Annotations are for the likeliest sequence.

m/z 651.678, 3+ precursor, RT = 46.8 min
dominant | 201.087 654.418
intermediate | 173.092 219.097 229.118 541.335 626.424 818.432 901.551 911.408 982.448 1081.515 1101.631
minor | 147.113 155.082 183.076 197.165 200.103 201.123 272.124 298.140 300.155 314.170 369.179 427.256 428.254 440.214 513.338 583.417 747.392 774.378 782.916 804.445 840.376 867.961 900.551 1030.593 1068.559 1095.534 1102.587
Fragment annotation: 219.097: y2 | 428.254: b4 | 541.335: b5 | 654.418: b6 | 1068.559: b10 | 747.392: b14(2+) | 782.916: b15(2+) | 818.432: b16(2+) | 867.961: b17(2+) | 201.087: y2-H2O | 300.155: y3-H2O | 513.338: a5 | 626.424: a6 | 201.123: int VE-CO | 229.118: int VE | 272.124: int AEA | 298.140: int PAE | 314.170: int AEI | 369.179: int PAEA | 427.256: int AEIL | 440.214: int PAEAA
Candidate sequences:
  KVAEILPSN(+0.98)DKPAEAAVEA [85%]
Modified residues: deamidation on N9
Calculated monoisotopic mass: 1952.0102 Da
Matched intensity: 67%
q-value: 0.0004
Taxon: Paracoccus denitrificans
Stretches of unproven order: K1-E4, P7-D10, K11-E14, E18-A19

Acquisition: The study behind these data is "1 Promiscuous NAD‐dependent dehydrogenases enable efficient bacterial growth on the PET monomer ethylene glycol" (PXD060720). Sample source (organism): Paracoccus denitrificans SD1. Sample conditions: material: cells. Proteins were proteolysed with trypsin. The instrument was Orbitrap Exploris 480, and the fragmentation method was HCD.